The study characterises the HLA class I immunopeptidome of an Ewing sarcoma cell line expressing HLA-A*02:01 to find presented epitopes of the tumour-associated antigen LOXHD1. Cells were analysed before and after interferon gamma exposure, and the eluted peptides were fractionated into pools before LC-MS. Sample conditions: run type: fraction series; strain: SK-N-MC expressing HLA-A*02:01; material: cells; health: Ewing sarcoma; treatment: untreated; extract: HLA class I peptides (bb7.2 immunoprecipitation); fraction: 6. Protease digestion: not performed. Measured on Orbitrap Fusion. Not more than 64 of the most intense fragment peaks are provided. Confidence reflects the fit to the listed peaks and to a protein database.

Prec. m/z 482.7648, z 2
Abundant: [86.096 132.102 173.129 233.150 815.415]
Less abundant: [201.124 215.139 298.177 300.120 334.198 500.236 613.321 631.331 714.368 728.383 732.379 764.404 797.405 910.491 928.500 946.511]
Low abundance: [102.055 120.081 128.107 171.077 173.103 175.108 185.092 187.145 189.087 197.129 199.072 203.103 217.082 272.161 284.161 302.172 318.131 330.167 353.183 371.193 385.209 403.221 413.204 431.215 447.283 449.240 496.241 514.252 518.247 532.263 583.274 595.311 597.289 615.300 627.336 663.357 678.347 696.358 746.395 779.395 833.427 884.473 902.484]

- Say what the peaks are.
  132.102 [y1 +L] | 233.150 [y2 +T] | 334.198 [y3 +T] | 447.283 [y4 +L] | 663.357 [y6 +SE] | 764.404 [y7 +T] | 201.124 [b2 +SL] | 302.172 [b3 +T] | 518.247 [b5 +SE] | 631.331 [b6 +L] | 732.379 [b7 +T] | 833.427 [b8 +T] | 215.139 [y2-18] | 746.395 [y7-18] | 284.161 [b3-18] | 371.193 [b4-18] | 500.236 [b5-18] | 613.321 [b6-18] | 714.368 [b7-18] | 815.415 [b8-18] | 173.129 [a2] | 171.077 [int(TS-18)] | 175.108 [int(TT-28)] | 185.092 [int(TT-18)] | 189.087 [int(TS)] | 199.072 [int(SE-18)] | 203.103 [int(TT)] | 217.082 [int(SE)] | 300.120 [int(TSE-18)] | 318.131 [int(TSE)] | 330.167 [int(SEL)] | 431.215 [int(LTSE)] | 86.096 [immonium L/I] | 102.055 [immonium E]

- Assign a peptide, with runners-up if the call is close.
  - SLTSELTTL: 99%

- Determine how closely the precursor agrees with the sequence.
  The deviation from the calculated m/z of 482.7635 is +2.7 ppm.

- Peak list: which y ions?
  y1, y2, y3, y4, y6 and y7.

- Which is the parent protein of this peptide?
  Nuclear mitotic apparatus protein 1 (NUMA1, Q14980), residues 502 to 510.